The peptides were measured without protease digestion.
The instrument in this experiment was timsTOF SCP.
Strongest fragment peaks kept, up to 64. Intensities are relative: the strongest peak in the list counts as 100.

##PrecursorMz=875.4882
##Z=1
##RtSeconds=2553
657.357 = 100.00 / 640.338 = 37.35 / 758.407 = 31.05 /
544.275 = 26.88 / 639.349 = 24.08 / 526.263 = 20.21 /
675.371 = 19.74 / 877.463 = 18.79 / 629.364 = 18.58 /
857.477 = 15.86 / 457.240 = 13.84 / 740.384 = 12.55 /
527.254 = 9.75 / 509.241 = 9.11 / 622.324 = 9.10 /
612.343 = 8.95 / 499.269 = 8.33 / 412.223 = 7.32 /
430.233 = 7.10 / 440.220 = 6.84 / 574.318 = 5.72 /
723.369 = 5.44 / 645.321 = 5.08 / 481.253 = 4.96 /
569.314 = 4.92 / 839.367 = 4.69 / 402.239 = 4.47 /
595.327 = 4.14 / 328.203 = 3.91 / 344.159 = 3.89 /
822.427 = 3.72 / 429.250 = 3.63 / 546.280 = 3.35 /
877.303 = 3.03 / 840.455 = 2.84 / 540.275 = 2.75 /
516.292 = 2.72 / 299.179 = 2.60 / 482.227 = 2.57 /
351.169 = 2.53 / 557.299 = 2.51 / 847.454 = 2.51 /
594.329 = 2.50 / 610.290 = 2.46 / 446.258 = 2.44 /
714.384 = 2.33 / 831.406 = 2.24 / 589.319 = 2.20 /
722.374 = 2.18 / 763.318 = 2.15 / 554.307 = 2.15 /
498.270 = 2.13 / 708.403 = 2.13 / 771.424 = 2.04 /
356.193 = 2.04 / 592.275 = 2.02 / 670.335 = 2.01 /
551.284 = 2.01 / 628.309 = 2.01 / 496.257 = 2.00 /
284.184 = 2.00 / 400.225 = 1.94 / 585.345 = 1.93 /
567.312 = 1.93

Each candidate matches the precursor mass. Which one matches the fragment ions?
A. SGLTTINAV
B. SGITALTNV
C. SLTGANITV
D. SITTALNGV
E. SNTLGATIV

Pick C, SLTGANITV.

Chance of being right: 99%
Fragment annotation:
| m/z | ion |
|---|---|
| 657.36 | b7 |
| 640.34 | b7-NH3 |
| 758.41 | b8 |
| 544.28 | b6 |
| 639.35 | b7-H2O |
| 526.26 | b6-H2O |
| 675.37 | y7 |
| 629.36 | a7 |
| 857.48 | prec-H2O |
| 740.38 | b8-H2O |
| 527.25 | b6-NH3 |
| 412.22 | b5-H2O |
| 430.23 | b5 |
| 574.32 | y6 |
| 402.24 | a5 |
| 344.16 | TGAN internal |
| 557.30 | y6-NH3 |
| 446.26 | y4 |
| 771.42 | y8-NH3 |
| 356.19 | GANI internal |
| 400.23 | ANIT internal |